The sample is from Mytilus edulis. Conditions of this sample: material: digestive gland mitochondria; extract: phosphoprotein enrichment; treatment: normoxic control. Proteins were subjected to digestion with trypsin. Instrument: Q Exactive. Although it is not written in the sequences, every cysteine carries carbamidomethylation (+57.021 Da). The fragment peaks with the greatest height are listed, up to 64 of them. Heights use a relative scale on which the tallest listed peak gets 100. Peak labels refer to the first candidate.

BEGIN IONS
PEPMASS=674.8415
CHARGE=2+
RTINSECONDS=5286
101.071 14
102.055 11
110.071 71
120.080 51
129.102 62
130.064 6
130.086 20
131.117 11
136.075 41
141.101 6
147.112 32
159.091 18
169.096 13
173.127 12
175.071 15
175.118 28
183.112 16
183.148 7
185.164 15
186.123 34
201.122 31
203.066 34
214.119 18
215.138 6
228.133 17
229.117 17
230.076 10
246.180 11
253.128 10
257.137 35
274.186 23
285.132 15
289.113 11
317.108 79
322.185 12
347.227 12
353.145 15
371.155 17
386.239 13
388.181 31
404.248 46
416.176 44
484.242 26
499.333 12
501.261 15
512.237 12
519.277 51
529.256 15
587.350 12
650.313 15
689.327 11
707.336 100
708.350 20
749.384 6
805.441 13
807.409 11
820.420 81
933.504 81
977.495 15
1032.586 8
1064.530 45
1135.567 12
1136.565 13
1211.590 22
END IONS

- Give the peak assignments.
  147.11 → y1 +K
246.18 → y2 +V
347.23 → y3 +T
404.25 → y4 +G
519.28 → y5 +N[+0.9840]
650.31 → y6 +M
707.34 → y7 +G
820.42 → y8 +L
933.50 → y9 +L
203.07 → b2 +SD
317.11 → b3 +N
416.18 → b4 +V
529.26 → b5 +L
129.10 → y1-H2O
130.09 → y1-NH3
386.24 → y4-H2O
501.26 → y5-H2O
689.33 → y7-H2O
512.24 → b5-NH3
175.07 → a2
289.11 → a3
388.18 → a4
173.13 → TV-CO internal
183.11 → TV-H2O internal
186.12 → NV-CO internal
201.12 → TV internal
214.12 → NV internal
230.08 → DN internal

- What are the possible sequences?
  SDNVLLGMN[+0.9840]GTVK (prob. 0.99)

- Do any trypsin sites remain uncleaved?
  None were missed.

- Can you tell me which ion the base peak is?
  m/z 707.336 = y7; the last 7 residues (GMNGTVK), charge 1+.

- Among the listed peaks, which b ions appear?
  b2, b3, b4 and b5.

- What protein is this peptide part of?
  non-specific serine/threonine protein kinase (MEDL_66138, A0A8S3VER9), residues 345 to 357; it is shared, with other genes numbering 1.